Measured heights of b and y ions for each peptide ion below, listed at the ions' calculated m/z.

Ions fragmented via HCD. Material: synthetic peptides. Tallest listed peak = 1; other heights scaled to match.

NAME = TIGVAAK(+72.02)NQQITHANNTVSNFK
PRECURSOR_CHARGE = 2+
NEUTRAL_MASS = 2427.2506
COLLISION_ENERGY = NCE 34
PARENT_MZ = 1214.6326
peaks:
147.113 <0.153> [y1];
215.139 <0.526> [b2];
272.160 <1.000> [b3];
294.181 <0.268> [y2];
371.229 <0.189> [b4];
408.224 <0.234> [y3];
495.256 <0.967> [y4];
594.325 <0.163> [y5];
695.372 <0.239> [y6];
923.458 <0.377> [y8];
994.495 <0.505> [y9];
1131.554 <0.566> [y10];
1232.602 <0.756> [y11];
1345.686 <0.198> [y12]

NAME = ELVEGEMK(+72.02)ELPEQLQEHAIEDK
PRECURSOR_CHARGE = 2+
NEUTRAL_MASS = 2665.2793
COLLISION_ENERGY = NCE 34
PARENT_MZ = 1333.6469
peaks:
147.113 <0.096> [y1];
243.134 <0.477> [b2];
262.140 <0.117> [y2];
342.202 <0.132> [b3];
391.182 <0.117> [y3];
504.266 <0.159> [y4];
575.304 <0.198> [y5];
657.309 <0.194> [b6];
712.362 <0.490> [y6];
841.405 <0.186> [y7];
969.464 <0.106> [y8];
988.466 <0.148> [b8];
1082.548 <0.106> [y9];
1210.606 <0.115> [y10];
1436.702 <1.000> [y12];
1549.786 <0.173> [y13];
1678.828 <0.111> [y14]

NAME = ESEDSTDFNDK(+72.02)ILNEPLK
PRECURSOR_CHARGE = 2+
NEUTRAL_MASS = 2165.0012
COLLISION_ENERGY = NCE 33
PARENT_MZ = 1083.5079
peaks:
147.113 <0.292> [y1];
217.082 <0.186> [b2];
260.197 <0.169> [y2];
357.250 <1.000> [y3];
486.292 <0.238> [y4];
600.335 <0.493> [y5];
713.419 <0.769> [y6];
826.503 <0.514> [y7];
1026.619 <0.310> [y8];
1141.646 <0.485> [y9];
1255.689 <0.623> [y10];
1402.758 <0.206> [y11];
1517.785 <0.331> [y12];
1618.832 <0.225> [y13]

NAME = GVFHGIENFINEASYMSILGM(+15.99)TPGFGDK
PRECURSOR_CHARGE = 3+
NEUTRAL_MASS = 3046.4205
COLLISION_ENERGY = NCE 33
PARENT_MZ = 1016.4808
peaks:
147.113 <0.213> [y1];
157.097 <0.130> [b2];
319.161 <0.244> [y3];
466.230 <0.141> [y4];
611.330 <0.128> [b6];
620.304 <1.000> [y6];
721.352 <0.259> [y7];
854.416 <0.180> [b8];
925.408 <0.472> [y9];
1001.484 <0.396> [b9];
1038.492 <0.220> [y10];
1114.568 <0.561> [b10];
1228.611 <0.194> [b11];
1238.609 <0.270> [y12]

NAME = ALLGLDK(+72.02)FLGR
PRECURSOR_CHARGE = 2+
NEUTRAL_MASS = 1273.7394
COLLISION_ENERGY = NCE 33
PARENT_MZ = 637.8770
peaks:
175.119 <0.063> [y1];
185.128 <0.358> [b2];
232.140 <0.162> [y2];
298.213 <0.030> [b3];
345.224 <0.088> [y3];
346.708 <0.009> [y5^2+];
355.234 <0.077> [b4];
404.222 <0.013> [y6^2+];
460.764 <0.036> [y7^2+];
468.318 <0.009> [b5];
492.293 <0.158> [y4];
545.816 <0.044> [y9^2+];
692.409 <0.272> [y5];
807.436 <0.433> [y6];
920.520 <0.180> [y7];
977.541 <1.000> [y8];
1090.625 <0.401> [y9]

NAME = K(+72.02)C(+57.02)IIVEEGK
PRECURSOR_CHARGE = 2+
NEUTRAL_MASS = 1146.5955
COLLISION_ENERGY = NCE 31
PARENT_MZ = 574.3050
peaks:
147.113 <0.483> [y1];
204.134 <0.673> [y2];
333.177 <0.475> [y3];
337.690 <0.006> [y6^2+];
394.232 <0.006> [y7^2+];
462.219 <0.484> [y4];
561.288 <0.607> [y5];
674.372 <0.769> [y6];
787.456 <1.000> [y7];
1001.497 <0.004> [b8]

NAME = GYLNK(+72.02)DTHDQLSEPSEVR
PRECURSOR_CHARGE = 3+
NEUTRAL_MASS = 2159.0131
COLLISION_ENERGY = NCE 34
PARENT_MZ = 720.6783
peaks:
175.119 <0.433> [y1];
221.092 <0.366> [b2];
274.187 <0.230> [y2];
294.161 <0.145> [y5^2+];
334.176 <0.068> [b3];
448.219 <0.045> [b4];
490.262 <0.129> [y4];
558.751 <0.042> [b9^2+];
587.315 <1.000> [y5];
648.813 <0.101> [y11^2+];
699.336 <0.064> [y12^2+];
716.357 <0.153> [y6];
756.850 <0.057> [y13^2+];
803.389 <0.565> [y7];
856.908 <0.210> [y14^2+];
913.929 <0.265> [y15^2+];
916.473 <0.255> [y8];
970.471 <0.227> [y16^2+];
1044.532 <0.173> [y9];
1159.559 <0.284> [y10];
1244.554 <0.054> [b10];
1296.618 <0.054> [y11];
1512.693 <0.062> [y13]

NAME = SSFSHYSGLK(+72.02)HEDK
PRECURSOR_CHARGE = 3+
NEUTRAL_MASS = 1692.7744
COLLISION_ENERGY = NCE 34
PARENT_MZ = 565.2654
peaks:
147.113 <0.278> [y1];
175.071 <0.485> [b2];
262.140 <0.437> [y2];
264.624 <0.186> [y4^2+];
322.140 <0.046> [b3];
364.682 <0.192> [y5^2+];
391.182 <0.239> [y3];
409.172 <0.039> [b4];
421.224 <0.064> [y6^2+];
449.735 <0.080> [y7^2+];
493.251 <0.118> [y8^2+];
528.241 <0.930> [y4];
546.231 <0.123> [b5];
574.783 <0.181> [y9^2+];
643.312 <0.633> [y10^2+];
652.307 <0.037> [b11^2+];
686.828 <0.580> [y11^2+];
709.294 <0.168> [b6];
716.828 <0.036> [b12^2+];
728.357 <0.574> [y5];
760.362 <0.482> [y12^2+];
774.342 <0.048> [b13^2+];
796.326 <0.055> [b7];
803.878 <0.346> [y13^2+];
841.441 <0.112> [y6];
853.348 <0.208> [b8];
898.463 <0.437> [y7];
966.432 <0.172> [b9];
985.495 <0.973> [y8];
1148.558 <1.000> [y9];
1166.548 <0.109> [b10];
1285.617 <0.073> [y10];
1372.649 <0.035> [y11]